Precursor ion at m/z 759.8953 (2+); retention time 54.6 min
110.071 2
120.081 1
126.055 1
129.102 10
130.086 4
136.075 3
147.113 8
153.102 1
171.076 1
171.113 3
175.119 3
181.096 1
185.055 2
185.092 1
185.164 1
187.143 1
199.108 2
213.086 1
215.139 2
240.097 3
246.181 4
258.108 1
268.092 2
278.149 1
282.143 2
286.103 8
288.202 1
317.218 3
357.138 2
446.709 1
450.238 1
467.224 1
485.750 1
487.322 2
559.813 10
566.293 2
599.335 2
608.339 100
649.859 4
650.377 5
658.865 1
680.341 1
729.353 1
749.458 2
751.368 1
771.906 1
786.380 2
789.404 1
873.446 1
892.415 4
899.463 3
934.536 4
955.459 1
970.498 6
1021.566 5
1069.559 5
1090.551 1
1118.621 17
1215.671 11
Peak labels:
y1-H2O: 129.102
y1-NH3: 130.086
immonium Y: 136.075
y1: 147.113
GL internal: 171.113
TP-H2O internal: 181.096
b2-H2O: 185.055
PS internal: 185.092
TP internal: 199.108
y2: 246.181
PPS internal: 282.143
b3-H2O: 286.103
y3: 317.218
PPSGQ internal: 467.224
y5: 487.322
y11++: 559.813
PPSGQV internal: 566.293
y12-H2O++: 599.335
y12++: 608.339
y13-H2O++: 649.859
y13++: 658.865
y7: 749.458
y9: 934.536
y10: 1021.566
y11: 1118.621
y12: 1215.671
Candidate: DSTPPSGQVYGLAVK
Assignment confidence: 99%
Other possibilities: none close
PTMs: none; Calculated mass: 1517.7726 Da; Mass error: +2.3 ppm; Share of listed intensity explained: 77%; Backbone bonds with an ion: 10 of 14; Measured neutral mass: 1517.776 Da

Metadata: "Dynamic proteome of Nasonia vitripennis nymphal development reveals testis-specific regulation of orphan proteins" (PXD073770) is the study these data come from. The material is from Nasonia vitripennis. Enzyme: trypsin. The mass spectrometer used for acquisition was Q Exactive HF.